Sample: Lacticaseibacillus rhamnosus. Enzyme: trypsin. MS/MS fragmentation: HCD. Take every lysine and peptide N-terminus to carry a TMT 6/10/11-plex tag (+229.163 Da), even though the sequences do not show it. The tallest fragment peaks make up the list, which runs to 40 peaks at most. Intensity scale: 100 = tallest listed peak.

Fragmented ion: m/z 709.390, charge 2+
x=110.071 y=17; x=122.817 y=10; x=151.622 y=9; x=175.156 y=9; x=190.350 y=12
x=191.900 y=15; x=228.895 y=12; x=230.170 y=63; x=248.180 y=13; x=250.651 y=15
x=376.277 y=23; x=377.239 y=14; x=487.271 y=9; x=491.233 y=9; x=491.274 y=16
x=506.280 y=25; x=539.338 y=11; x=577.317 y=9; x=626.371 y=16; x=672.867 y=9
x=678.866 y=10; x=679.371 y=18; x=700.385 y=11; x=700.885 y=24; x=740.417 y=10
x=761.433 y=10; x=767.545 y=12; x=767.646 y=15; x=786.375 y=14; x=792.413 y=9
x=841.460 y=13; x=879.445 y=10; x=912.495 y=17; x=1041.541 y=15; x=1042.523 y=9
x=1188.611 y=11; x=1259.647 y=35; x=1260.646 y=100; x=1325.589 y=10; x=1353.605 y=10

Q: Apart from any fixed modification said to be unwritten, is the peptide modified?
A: Nope.

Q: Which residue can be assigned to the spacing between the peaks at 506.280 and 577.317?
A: The gap is 71.037, which matches alanine (A), residue mass 71.037.

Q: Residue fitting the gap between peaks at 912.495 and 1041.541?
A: Between the peaks lies a gap of 129.046, matching glutamate (E), for which the residue mass is 129.043.

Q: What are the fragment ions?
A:
230.170 cleaved tag
376.277 y1
377.239 b1
506.280 b2
539.338 y2
577.317 b3
626.371 y3
700.385 parent-H2O 2+
700.885 parent-NH3 2+
740.417 y4
792.413 b5
841.460 y5
879.445 b6
912.495 y6
1041.541 y7

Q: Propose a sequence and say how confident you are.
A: {"FEATNSYK": "99%"}

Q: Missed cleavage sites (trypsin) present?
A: None present.

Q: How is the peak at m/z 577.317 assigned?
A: You are looking at b3 at m/z 577.317, which corresponds to the first 3 residues (FEA), charge 1+.

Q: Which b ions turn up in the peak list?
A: b1, b2, b3, b5 and b6.